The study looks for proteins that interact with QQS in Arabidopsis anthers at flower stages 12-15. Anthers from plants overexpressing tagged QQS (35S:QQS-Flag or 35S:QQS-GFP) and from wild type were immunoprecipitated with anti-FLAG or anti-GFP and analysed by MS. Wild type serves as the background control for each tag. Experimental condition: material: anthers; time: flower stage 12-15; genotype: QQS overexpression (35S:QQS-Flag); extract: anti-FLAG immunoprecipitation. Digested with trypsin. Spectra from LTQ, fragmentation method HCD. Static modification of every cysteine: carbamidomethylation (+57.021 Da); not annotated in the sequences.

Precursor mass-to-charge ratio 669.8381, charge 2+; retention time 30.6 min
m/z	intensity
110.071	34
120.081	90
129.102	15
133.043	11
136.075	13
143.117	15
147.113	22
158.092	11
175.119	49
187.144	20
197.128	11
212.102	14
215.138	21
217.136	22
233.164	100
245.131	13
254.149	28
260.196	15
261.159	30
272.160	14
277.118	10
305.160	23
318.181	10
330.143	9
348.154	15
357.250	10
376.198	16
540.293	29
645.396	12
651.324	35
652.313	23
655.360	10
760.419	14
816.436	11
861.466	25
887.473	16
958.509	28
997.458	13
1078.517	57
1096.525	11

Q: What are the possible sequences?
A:
* LFGCTDSAQVLK (near certain)

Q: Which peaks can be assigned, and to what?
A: 147.113 [y1], 260.196 [y2], 645.396 [y6], 760.419 [y7], 861.466 [y8], 1078.517 [y10], 261.159 [b2], 318.181 [b3], 129.102 [y1-H2O], 233.164 [a2], 120.081 [imm. F], 133.043 [imm. C(cam)]

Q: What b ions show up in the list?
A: b2 and b3.

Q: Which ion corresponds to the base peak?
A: The ion a2 gives the peak at m/z 233.164; it corresponds to the first 2 residues (LF), charge 1+, minus CO.

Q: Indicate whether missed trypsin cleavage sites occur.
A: None present.

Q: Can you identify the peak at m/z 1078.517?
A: That peak, m/z 1078.517, is y10: the last 10 residues (GCTDSAQVLK), charge 1+.